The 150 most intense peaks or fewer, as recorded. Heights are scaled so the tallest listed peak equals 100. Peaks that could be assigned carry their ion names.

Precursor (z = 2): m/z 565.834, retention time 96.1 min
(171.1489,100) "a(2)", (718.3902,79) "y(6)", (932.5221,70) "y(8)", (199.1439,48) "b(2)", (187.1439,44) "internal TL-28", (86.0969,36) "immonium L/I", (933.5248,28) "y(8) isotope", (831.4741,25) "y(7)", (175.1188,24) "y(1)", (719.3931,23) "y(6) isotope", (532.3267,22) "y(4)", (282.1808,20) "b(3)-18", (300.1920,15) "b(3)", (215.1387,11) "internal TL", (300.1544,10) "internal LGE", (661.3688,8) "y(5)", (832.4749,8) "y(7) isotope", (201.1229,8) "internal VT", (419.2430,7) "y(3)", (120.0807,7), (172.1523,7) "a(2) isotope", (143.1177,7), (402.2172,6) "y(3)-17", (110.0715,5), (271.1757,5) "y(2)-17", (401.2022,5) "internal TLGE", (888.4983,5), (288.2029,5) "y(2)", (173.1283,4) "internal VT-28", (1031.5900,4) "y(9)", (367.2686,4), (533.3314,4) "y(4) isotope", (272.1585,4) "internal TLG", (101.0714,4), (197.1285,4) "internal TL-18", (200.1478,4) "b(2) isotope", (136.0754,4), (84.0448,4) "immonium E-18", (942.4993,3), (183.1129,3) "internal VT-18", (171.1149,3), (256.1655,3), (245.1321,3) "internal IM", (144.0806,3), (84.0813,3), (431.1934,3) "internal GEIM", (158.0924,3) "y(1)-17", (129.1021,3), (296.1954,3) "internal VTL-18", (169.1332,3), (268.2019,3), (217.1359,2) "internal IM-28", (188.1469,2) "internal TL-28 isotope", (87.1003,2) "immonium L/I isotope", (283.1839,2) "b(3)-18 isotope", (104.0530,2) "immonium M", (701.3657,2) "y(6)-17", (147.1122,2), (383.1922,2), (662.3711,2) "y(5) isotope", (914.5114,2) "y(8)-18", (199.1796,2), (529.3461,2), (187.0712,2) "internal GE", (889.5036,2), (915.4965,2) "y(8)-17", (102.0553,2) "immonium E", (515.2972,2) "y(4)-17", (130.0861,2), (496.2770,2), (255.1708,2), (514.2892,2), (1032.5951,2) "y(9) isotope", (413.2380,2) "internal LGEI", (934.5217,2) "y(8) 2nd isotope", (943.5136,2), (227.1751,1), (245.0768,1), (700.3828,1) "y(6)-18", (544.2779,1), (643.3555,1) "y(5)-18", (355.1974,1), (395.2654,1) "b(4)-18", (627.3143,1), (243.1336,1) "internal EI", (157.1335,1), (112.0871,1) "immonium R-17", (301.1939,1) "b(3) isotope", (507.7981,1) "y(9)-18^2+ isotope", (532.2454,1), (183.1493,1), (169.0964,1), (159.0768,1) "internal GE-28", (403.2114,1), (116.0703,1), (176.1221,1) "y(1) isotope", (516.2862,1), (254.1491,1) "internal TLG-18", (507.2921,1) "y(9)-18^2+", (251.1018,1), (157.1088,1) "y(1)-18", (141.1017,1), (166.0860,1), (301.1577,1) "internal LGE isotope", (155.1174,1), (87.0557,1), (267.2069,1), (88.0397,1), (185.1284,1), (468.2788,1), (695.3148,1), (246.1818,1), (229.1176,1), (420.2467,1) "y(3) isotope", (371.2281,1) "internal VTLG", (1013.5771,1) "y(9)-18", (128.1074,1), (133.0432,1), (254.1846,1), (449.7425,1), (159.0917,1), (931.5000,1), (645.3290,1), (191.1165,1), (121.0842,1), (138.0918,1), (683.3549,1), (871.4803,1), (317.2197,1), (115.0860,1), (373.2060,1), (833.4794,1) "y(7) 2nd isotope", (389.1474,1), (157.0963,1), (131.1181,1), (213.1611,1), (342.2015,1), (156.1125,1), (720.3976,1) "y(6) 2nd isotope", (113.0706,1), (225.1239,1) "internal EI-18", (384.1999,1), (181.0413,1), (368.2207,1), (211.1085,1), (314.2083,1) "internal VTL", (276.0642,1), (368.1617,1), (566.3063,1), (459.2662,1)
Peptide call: VVTLGEIMLR (prob. 0.99)
Chemical formula: C50H91N13O14S
Theoretical neutral mass: 1129.6529 Da
Bond coverage: 9 of 9
Measured neutral mass: 1129.653 Da
Order not fixed by the main ion series: none

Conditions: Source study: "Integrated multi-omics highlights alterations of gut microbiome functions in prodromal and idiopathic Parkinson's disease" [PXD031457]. Fecal proteins reduced (DTT), alkylated (iodoacetamide), SP3 bead clean-up, trypsin digestion, two peptide elution fractions; nanoLC on Acclaim PepMap C18 coupled via TriVersa NanoMate to Q Exactive HF, full MS 350-1550 m/z at 120,000 resolution, label-free. Sample details: organism: human gut metagenome; material: feces. Protease for the digest: trypsin. Measured on Q Exactive HF.